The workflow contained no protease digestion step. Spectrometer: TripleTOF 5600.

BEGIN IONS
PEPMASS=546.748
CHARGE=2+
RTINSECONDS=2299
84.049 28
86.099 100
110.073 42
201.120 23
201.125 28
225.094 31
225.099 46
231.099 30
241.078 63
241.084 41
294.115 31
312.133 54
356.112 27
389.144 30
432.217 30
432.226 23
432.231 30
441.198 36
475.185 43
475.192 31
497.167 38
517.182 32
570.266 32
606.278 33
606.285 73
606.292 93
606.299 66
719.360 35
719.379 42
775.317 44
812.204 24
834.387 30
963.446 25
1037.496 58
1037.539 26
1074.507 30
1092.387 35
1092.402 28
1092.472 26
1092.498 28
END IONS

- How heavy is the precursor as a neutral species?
  It comes to 1091.481 Da, via (m/z − 1.00728) × 2.

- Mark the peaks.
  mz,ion
432.23,y3+ +HYL
606.29,y5+ +SS
719.38,y6+ +L
834.39,y7+ +D
963.45,y8+ +E
241.08,b2-H2O+
356.11,b3-H2O+
231.10,a2+
312.13,int(SSH)
475.19,int(SSHY)
86.10,imm L/I
110.07,imm H

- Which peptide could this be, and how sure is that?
    EEDLSSHYL	0.99

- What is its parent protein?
  Zinc finger and BTB domain-containing protein 1 (ZBTB1, Q9Y2K1), residues 432 to 440.

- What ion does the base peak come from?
  Identity of m/z 86.099: imm L/I - the immonium ion of leucine or isoleucine.